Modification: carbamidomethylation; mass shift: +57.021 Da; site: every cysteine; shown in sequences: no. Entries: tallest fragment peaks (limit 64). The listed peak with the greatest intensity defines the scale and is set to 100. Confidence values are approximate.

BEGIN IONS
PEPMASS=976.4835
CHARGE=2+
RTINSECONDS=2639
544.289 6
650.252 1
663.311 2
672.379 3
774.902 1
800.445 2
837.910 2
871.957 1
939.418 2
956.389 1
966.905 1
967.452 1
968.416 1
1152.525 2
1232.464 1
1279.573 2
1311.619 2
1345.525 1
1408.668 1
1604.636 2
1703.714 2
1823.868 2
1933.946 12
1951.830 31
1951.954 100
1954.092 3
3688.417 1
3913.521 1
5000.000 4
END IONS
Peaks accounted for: y4 = 544.29, b5 = 663.31, y5 = 672.38, y6 = 800.45, b13-NH3++ = 837.91, b7 = 939.42, b9 = 1152.53, b11 = 1408.67, p = 1951.95
Sequence: EFEKEFENVQKPWNK - 90%
PTMs: none
Chemical formula: C90H130N22O27
Error: +2.5 ppm
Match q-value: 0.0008
From protein: F-BAR domain-containing protein (BJG266_LOCUS36356, A0A815YYL4)
Residues: 132-146
Neutral mass: 1950.952 Da
Order not fixed by the main ion series: E1-E5, F6-E7, N8-V9, P12-K15

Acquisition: The sample comes from Adineta vaga. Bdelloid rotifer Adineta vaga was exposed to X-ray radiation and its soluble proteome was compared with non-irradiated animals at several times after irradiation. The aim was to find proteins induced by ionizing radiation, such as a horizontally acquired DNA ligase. Sample conditions: material: whole animal soluble protein extract. Digestion was done with trypsin. The instrument was timsTOF Pro.